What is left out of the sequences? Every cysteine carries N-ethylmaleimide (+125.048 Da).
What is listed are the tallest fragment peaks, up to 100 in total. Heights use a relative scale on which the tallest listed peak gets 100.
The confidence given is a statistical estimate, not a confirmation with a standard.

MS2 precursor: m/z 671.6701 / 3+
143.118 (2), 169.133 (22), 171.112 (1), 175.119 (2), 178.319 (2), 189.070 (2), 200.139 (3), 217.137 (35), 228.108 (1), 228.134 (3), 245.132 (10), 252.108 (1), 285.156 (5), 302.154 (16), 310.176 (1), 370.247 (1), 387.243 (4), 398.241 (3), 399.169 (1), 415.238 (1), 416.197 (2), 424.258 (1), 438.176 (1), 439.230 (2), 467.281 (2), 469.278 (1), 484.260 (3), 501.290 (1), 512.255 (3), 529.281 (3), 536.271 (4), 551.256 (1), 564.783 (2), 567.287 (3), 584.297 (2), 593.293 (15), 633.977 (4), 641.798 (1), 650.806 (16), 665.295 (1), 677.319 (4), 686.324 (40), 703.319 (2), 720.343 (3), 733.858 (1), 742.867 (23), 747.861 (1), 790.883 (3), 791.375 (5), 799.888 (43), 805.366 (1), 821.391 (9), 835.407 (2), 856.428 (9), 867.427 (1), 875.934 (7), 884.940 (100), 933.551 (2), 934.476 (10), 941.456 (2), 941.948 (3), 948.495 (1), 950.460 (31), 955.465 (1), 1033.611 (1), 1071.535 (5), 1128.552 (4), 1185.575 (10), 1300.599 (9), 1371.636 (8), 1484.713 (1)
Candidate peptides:
* IMGLNLADGGHLTH(ox)GAYTR [90%]
Molecular formula: C86H137N27O27S | Error: -0.7 ppm | Backbone bonds with an ion: 16 of 18 | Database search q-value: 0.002 | Protein match: glycine hydroxymethyltransferase (FGENESH: predicted gene_10.321, A0A0K3CKY5) | Position in protein: 130-148 | Organism: Rhodotorula toruloides | Precursor neutral mass: 2011.988 Da | Order not shown by the fragments: G15-A16, Y17-T18
Annotated peaks:
143.118: int. GL-28
171.112: int. GL
175.119: y(1)
189.070: int. MG
200.139: int. LN-28
217.137: a(2)
228.134: int. LN
245.132: b(2)
252.108: int. GGH
285.156: int. GLN
302.154: b(3)
387.243: a(4)
398.241: int. GLNL
415.238: b(4)
416.197: int. MGLN
439.230: y(3)
512.255: b(5)-17
529.281: b(5)
536.271: y(9)(2+)
564.783: y(10)(2+)
567.287: y(5)
593.293: y(11)(2+)
633.977: y(18)(3+)
641.798: y(12)-18(2+)
650.806: y(12)(2+)
677.319: y(13)-18(2+)
686.324: y(13)(2+)
703.319: y(6)-17
720.343: y(6)
733.858: y(14)-18(2+)
742.867: y(14)(2+)
790.883: y(15)-18(2+)
791.375: y(15)-17(2+)
799.888: y(15)(2+)
821.391: y(7)
856.428: y(16)(2+)
875.934: y(17)-18(2+)
884.940: y(17)(2+)
934.476: y(8)
941.456: y(18)-18(2+)
941.948: y(18)-17(2+)
950.460: y(18)(2+)
1071.535: y(9)
1128.552: y(10)
1185.575: y(11)
1300.599: y(12)
1371.636: y(13)
1484.713: y(14)

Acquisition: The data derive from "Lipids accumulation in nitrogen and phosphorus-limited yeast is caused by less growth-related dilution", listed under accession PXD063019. Species in the dataset: Yarrowia lipolytica and Rhodotorula toruloides. Sample details: strain: IFO0880; material: cells; method: label-free data-dependent acquisition, Orbitrap Fusion Lumos. Digestion protease: trypsin. Fragmented using HCD.